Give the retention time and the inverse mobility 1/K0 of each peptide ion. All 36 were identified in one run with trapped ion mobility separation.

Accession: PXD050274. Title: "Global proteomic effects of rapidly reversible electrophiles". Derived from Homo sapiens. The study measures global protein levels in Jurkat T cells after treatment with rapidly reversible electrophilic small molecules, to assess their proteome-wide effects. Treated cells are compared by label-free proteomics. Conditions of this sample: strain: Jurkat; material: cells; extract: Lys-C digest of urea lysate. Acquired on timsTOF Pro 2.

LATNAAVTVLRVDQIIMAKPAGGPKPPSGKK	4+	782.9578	35.2	1.016
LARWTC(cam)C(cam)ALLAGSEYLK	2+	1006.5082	38.0	1.167
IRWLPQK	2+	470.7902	25.4	0.816
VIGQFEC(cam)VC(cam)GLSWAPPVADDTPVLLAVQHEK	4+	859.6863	46.8	1.103
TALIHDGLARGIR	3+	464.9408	24.5	0.792
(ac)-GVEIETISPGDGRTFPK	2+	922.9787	27.8	1.137
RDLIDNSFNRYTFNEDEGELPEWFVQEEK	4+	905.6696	42.5	0.878
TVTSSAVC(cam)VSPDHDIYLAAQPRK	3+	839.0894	28.6	1.038
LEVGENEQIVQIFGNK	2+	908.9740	39.4	1.101
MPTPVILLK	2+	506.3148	51.4	0.793
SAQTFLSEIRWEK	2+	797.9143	37.1	1.058
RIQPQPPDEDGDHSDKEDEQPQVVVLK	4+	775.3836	25.1	0.963
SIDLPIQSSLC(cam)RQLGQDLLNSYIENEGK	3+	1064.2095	47.1	1.045
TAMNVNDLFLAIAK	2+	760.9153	46.8	0.999
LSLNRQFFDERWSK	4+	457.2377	32.3	0.720
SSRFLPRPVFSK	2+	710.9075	26.4	0.997
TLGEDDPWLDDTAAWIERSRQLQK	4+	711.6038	42.7	0.899
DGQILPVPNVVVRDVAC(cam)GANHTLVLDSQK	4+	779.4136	42.1	1.000
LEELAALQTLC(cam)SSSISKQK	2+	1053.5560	36.2	1.265
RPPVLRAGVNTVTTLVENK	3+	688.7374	31.2	0.888
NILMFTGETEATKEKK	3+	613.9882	28.1	0.837
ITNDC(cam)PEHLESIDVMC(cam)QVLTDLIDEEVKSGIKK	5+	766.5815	52.2	0.944
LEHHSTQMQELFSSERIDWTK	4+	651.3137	32.5	0.905
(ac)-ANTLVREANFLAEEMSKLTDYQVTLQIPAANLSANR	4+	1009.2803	50.1	1.171
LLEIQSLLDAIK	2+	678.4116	50.8	1.003
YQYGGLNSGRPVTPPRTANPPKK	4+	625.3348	21.4	0.915
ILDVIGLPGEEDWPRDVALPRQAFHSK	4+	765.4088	40.3	0.986
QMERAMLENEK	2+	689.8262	19.5	0.946
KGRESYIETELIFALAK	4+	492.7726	38.3	0.772
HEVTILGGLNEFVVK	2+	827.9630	40.3	1.069
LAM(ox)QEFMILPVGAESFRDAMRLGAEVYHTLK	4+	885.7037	52.2	1.101
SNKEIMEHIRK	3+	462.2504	16.2	0.721
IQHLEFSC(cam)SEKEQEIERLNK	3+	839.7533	26.2	1.016
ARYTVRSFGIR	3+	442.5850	23.8	0.778
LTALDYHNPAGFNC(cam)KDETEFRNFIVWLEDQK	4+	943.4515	47.0	1.070
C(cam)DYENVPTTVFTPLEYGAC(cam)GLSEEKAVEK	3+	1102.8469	41.5	0.995